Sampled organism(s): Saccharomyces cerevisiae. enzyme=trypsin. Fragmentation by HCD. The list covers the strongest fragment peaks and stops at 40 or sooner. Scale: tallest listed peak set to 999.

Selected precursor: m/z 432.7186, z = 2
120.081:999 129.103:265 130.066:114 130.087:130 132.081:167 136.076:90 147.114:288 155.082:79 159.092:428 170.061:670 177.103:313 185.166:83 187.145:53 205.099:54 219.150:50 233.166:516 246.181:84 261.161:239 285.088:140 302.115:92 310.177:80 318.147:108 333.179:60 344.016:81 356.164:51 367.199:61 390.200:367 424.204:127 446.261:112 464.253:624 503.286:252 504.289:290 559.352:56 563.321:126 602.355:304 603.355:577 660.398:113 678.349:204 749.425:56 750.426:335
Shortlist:
1. WDVPGYK: almost certain
Elemental formula: C42H57N9O11 | Matched intensity: 30% | Precursor neutral mass: 863.423 Da | Residues whose order the peaks leave open: none
Peaks accounted for: {"129.10": "y1-H2O", "130.09": "y1-NH3", "136.08": "Y immonium", "147.11": "y1", "159.09": "W immonium", "302.12": "b2", "310.18": "y2", "318.15": "int. PGY", "367.20": "y3", "424.20": "precursor-NH3++", "464.25": "y4", "563.32": "y5", "678.35": "y6"}
Likely co-fragmented peptide: LFVIGGEK (2+, m/z 431.76): b2 261.16, y3 333.18, y4 390.20, y5 503.29, y6 602.36, y7 749.43